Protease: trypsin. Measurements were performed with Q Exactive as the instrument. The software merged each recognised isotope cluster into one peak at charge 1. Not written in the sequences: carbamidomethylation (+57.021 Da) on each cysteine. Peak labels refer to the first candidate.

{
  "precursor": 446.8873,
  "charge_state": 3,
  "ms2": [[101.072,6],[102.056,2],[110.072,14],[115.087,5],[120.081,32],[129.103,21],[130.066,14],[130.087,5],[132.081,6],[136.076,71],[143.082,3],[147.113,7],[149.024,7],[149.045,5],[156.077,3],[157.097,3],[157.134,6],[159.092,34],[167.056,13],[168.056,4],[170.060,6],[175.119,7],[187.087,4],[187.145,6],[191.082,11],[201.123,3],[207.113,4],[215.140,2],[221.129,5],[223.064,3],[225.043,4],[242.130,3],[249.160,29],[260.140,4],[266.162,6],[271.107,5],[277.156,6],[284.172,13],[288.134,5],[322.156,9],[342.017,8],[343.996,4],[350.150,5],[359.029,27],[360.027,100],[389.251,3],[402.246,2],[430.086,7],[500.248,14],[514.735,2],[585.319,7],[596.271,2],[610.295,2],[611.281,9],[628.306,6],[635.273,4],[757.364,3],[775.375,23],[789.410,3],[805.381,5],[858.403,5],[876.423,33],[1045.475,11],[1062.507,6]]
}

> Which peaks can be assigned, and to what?
101.072,imm. Q
102.056,imm. E
110.072,imm. H
120.081,imm. F
129.103,y1-H2O+
130.087,y1-NH3+
136.076,imm. Y
147.113,y1+
159.092,imm. W
207.113,y3++
249.160,a2+
260.140,internal WT-CO
266.162,y2-H2O+
277.156,b2+
284.172,y2+
288.134,internal WT
322.156,internal YW-CO
350.150,internal YW
500.248,y4+
610.295,y5-H2O+
611.281,y5-NH3+
628.306,y5+
757.364,y6-H2O+
775.375,y6+
876.423,y7+
1045.475,y8-NH3+
1062.507,y8+

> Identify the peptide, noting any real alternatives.
LYWTFQSEHK (firm, 99%)